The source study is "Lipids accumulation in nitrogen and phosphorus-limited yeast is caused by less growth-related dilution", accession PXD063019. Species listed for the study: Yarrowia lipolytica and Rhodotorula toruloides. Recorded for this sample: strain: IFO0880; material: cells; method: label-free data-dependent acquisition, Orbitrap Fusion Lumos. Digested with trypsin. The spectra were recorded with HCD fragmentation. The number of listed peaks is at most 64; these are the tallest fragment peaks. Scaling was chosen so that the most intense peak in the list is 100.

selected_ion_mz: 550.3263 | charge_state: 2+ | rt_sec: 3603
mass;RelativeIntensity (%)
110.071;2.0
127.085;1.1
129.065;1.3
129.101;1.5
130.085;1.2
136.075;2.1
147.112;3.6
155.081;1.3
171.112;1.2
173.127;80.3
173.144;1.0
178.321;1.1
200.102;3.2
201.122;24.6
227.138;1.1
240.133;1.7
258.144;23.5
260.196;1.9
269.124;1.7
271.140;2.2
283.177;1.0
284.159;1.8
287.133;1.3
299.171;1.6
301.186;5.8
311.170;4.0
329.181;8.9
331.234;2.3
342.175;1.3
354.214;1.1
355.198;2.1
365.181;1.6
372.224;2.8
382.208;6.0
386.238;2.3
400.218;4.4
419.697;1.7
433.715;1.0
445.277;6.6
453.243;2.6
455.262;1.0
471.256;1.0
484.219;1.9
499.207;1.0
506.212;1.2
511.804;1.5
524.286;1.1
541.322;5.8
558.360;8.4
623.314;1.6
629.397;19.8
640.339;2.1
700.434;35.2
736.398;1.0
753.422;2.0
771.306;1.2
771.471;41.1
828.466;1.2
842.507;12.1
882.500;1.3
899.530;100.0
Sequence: GSLAAAALQVAK
Match confidence: 70%
Observed mass: 1098.638 Da
Explained peaks: 129.101 -> y1-H2O, 130.085 -> y1-NH3, 147.112 -> y1, 171.112 -> internal-VA, 201.122 -> y2-NH3, 240.133 -> b3-H2O, 258.144 -> b3, 299.171 -> internal-QVA, 301.186 -> a4, 311.170 -> b4-H2O, 329.181 -> b4, 372.224 -> a5, 382.208 -> b5-H2O, 386.238 -> y8++, 400.218 -> b5, 445.277 -> y4, 453.243 -> b6-H2O, 471.256 -> b6, 524.286 -> b7-H2O, 541.322 -> parent-H2O++, 558.360 -> y5, 629.397 -> y6, 700.434 -> y7, 771.471 -> y8, 842.507 -> y9, 882.500 -> b10